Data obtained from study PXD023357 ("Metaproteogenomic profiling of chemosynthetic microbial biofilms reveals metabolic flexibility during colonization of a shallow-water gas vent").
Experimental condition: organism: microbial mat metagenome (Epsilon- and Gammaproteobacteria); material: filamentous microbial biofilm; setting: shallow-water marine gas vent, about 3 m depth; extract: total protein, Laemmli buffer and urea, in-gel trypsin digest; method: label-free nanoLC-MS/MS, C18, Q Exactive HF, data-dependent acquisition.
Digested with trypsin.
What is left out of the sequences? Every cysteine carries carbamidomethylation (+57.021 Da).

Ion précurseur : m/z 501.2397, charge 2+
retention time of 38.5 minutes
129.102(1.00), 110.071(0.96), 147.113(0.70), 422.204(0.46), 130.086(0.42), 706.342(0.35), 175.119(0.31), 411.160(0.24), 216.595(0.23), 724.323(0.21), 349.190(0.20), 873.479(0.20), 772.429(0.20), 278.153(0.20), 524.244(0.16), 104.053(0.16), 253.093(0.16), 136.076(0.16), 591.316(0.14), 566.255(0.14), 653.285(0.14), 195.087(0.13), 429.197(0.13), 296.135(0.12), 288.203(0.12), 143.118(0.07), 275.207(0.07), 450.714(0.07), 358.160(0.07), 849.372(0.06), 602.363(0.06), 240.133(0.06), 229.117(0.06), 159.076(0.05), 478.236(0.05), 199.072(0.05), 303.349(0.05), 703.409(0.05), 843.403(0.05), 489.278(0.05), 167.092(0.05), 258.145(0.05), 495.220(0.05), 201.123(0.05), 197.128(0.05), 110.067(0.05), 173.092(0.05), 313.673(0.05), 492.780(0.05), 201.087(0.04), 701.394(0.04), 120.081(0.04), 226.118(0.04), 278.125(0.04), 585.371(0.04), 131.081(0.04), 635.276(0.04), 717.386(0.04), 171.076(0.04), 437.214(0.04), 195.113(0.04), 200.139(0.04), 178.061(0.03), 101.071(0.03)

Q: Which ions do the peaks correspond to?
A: 147.113: y1, 278.153: y2, 349.190: y3, 478.236: y4, 591.316: y5, 706.342: y6, 843.403: y7, 422.204: y7(2+), 450.714: y8(2+), 159.076: b2, 296.135: b3, 411.160: b4, 524.244: b5, 653.285: b6, 724.323: b7, 129.102: y1-H2O, 130.086: y1-NH3, 278.125: b3-H2O, 635.276: b6-H2O, 131.081: a2, 167.092: internal-GH-CO, 173.092: internal-EA-CO, 195.087: internal-GH, 201.087: internal-EA, 201.123: internal-DI-CO, 229.117: internal-DI, 253.093: internal-HD, 358.160: internal-DIE, 429.197: internal-DIEA, 495.220: internal-HDIE, 104.053: immonium M, 110.071: immonium H

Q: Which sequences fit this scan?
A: TGHDIEAMK, probability 99%